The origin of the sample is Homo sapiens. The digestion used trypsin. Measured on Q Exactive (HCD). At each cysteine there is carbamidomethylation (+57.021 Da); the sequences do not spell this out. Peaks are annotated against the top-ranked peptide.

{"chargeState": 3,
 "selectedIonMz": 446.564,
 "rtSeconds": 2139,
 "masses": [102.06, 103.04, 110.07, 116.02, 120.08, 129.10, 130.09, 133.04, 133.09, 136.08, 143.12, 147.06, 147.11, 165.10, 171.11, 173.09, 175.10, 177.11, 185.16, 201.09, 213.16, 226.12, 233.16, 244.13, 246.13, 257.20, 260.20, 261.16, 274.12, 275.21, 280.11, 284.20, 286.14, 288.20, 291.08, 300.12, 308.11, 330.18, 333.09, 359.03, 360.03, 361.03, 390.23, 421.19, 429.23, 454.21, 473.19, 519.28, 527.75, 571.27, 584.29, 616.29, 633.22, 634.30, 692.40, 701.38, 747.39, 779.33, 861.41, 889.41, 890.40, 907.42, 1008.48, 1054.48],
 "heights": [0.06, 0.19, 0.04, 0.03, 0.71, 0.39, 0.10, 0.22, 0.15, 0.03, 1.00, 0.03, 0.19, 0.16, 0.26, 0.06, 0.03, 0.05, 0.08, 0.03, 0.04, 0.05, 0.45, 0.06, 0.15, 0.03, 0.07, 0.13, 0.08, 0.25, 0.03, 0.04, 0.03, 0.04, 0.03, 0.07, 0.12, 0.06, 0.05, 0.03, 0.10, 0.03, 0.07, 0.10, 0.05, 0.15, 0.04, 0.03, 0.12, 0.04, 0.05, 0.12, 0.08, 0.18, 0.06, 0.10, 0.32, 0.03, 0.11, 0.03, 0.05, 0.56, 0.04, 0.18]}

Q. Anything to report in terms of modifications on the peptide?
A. Yes. Modification entry: formylation on S7.

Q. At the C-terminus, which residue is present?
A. K, that is, lysine.

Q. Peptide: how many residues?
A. Residues: 11.

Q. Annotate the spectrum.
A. 147.11 -> y1 +K; 275.21 -> y2 +K; 390.23 -> y3 +D; 519.28 -> y4 +E; 634.30 -> y5 +S(fo); 747.39 -> y6 +L; 907.42 -> y7 +C; 454.21 -> y7 2+; 1054.48 -> y8 +F; 527.75 -> y8 2+; 584.29 -> y9 2+ +L; 171.11 -> b2 +AV; 284.20 -> b3 +L; 129.10 -> y1-H2O; 130.09 -> y1-NH3; 257.20 -> y2-H2O; 616.29 -> y5-H2O; 889.41 -> y7-H2O; 890.40 -> y7-NH3; 143.12 -> a2; 185.16 -> internal-VL-CO; 213.16 -> internal-VL; 233.16 -> internal-LF-CO; 244.13 -> internal-DK; 246.13 -> internal-CL-CO; 261.16 -> internal-LF; 274.12 -> internal-CL; 280.11 -> internal-FC-CO; 308.11 -> internal-FC; 421.19 -> internal-LFC; 473.19 -> internal-LS(fo)ED; 102.06 -> E immonium; 120.08 -> F immonium; 133.04 -> C(cam) immonium

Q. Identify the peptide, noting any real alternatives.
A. AVLFCLS(fo)EDKK, good

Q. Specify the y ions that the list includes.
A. y1, y2, y3, y4, y5, y6, y7, y8 and y9.

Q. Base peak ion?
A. The ion observed at m/z 143.12 is a2. It represents the first 2 residues (AV), charge 1+, minus CO.

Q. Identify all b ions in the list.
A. b2 and b3.

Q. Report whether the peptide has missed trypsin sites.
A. 1, on the C-terminal side of K10.